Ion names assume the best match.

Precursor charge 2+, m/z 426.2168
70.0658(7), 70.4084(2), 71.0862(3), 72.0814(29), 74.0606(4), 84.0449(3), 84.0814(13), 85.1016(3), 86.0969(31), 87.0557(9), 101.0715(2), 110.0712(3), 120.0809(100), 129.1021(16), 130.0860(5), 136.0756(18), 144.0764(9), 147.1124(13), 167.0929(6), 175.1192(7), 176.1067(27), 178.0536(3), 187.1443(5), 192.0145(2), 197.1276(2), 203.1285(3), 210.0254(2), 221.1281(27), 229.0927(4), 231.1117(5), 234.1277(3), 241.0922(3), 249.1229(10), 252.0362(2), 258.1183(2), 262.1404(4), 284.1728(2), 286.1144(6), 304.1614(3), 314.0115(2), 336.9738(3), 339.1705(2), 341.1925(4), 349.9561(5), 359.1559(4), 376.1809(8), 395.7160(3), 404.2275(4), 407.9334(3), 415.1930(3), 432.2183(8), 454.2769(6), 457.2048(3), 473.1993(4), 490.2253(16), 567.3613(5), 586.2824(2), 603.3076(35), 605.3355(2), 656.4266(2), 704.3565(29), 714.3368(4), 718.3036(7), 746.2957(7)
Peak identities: y_1 +K = 147.1124 | y_2 +D = 262.1404 | y_3 +N = 376.1809 | y_4 +N = 490.2253 | y_5 +L = 603.3076 | y_6 +T = 704.3565 | b_2 +FT = 249.1229 | y_1-H2O = 129.1021 | y_1-NH3 = 130.0860 | y_3-NH3 = 359.1559 | y_4-NH3 = 473.1993 | y_5-NH3 = 586.2824 | b_2-H2O = 231.1117 | a_2 = 221.1281 | int NN = 229.0927 | int LNND = 457.2048 | imm. T = 74.0606 | imm. K-NH3 = 84.0814 | imm. L/I = 86.0969 | imm. N = 87.0557 | imm. F = 120.0809
Proposed peptides:
1. FTLNNDK - 0.99
Matched intensity: 60%
Backbone bonds with an ion: 6 of 6
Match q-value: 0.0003
Measured neutral mass: 850.419 Da

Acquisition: The sample was obtained from Flavobacterium johnsoniae. Experimental condition: strain: CJ1827 (streptomycin-resistant derivative of ATCC 17061); material: cell lysate; medium: Casitone Yeast Extract (CYE); extract: anti-GFP co-immunoprecipitation after DSSO cross-linking. The sample was digested using trypsin. MS/MS acquired on Q Exactive Plus. Fragment peaks have been charge-reduced to 1+ wherever their charge could be determined.